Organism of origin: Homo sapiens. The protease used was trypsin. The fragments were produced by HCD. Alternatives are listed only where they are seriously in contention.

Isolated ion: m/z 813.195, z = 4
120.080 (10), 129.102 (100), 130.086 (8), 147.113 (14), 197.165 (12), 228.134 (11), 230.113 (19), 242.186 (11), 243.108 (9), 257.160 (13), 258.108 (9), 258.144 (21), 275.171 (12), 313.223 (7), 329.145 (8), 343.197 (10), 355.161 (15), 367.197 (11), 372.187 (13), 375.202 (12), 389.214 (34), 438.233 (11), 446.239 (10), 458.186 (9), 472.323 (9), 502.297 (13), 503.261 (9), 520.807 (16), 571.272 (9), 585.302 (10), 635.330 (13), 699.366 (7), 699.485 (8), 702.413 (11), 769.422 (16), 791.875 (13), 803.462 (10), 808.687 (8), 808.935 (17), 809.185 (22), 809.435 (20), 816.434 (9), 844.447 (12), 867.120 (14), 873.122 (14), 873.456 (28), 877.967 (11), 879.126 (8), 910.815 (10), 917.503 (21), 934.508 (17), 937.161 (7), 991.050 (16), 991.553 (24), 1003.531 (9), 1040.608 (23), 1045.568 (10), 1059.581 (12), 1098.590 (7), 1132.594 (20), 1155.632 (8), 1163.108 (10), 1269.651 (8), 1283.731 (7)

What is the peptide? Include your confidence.
  KLAEQELIETSERVQLLHSQNTSLINQK - confident, 99%

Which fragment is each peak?
| m/z | ion |
|---|---|
| 147.113 | y1 |
| 275.171 | y2 |
| 389.214 | y3 |
| 502.297 | y4 |
| 702.413 | y6 |
| 803.462 | y7 |
| 917.503 | y8 |
| 1045.568 | y9 |
| 1132.594 | y10 |
| 1269.651 | y11 |
| 635.330 | y11(2+) |
| 1098.590 | y19(2+) |
| 1163.108 | y20(2+) |
| 1003.531 | y26(3+) |
| 242.186 | b2 |
| 313.223 | b3 |
| 699.366 | b6 |
| 1155.632 | b10 |
| 877.967 | b15(2+) |
| 934.508 | b16(2+) |
| 991.050 | b17(2+) |
| 1059.581 | b18(2+) |
| 816.434 | b21(3+) |
| 879.126 | b23(3+) |
| 129.102 | y1-18 |
| 130.086 | y1-17 |
| 257.160 | y2-18 |
| 258.144 | y2-17 |
| 372.187 | y3-17 |
| 343.197 | y6-17(2+) |
| 808.687 | precursor-18(4+) |
| 808.935 | precursor-17(4+) |
| 228.134 | int. VQ |
| 230.113 | int. EQ-28 |
| 243.108 | int. QN |
| 258.108 | int. EQ |
| 329.145 | int. AEQ |
| 458.186 | int. AEQE |
| 809.185 | precursor-17(4+) M+1 |
| 809.435 | precursor-17(4+) M+2 |
| 991.553 | b17(2+) M+1 |

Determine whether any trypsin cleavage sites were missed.
Missed after K1 and R13; count 2.

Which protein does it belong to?
Myosin-6 (MYH6, P13533), residues 1702 to 1729 (other genes whose proteins hold it: 1).

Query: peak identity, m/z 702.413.
The identity of the m/z 702.413 peak is y6: the last 6 residues (SLINQK), charge 1+.